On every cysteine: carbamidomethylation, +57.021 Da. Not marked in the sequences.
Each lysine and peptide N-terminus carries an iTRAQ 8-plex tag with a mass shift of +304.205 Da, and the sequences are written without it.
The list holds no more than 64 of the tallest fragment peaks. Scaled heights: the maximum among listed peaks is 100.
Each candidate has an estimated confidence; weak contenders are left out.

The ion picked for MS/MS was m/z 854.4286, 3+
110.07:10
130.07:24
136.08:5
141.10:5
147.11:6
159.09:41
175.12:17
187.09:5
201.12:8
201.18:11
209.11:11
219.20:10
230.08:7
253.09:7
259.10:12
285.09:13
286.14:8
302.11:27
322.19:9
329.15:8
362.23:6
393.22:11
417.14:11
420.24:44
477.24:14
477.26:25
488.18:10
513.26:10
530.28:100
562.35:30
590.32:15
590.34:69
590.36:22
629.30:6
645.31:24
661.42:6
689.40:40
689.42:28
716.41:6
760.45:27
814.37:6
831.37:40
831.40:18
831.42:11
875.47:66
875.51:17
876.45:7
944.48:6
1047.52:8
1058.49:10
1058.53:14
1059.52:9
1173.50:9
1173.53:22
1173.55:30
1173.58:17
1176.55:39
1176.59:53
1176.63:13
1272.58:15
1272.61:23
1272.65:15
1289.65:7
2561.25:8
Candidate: DGIVADWDIVDNIWDHAFR
Estimated confidence: 99%
Formula: C110[13C]7H169N30[15N]O34
Calculated mass: 2560.2653 Da
Precursor error: -0.5 ppm
Share of listed intensity explained: 62%
Bond coverage: 17 of 18
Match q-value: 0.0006
Order not fixed by the main ion series: W7-D8
Matched peaks: imm(H) 110.07, imm(W) 159.09, y1 175.12, int(HA) 209.11, int(DN) 230.08, int(DH) 253.09, int(DW) 302.11, y2 322.19, y3 393.22, int(DWD) 417.14, b1 420.24, b2 477.26, int(ADWD) 488.18, y4-NH3 513.26, y4 530.28, a3 562.35, b3 590.34, y5 645.31, a4 661.42, b4 689.42, b5 760.45, y6-NH3 814.37, y6 831.40, b6 875.47, y7 944.48, y8 1058.53, y9 1173.55, b8 1176.59, y10 1272.61, b9 1289.65

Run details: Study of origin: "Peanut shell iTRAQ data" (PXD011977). Sampled organism(s): Arachis hypogaea. Experimental condition: run type: fraction series; material: shell; extract: high-pH reversed-phase peptide fraction; itraq channels: mixed treatment conditions. The enzyme used for digestion was trypsin. Acquisition was done on TripleTOF 5600.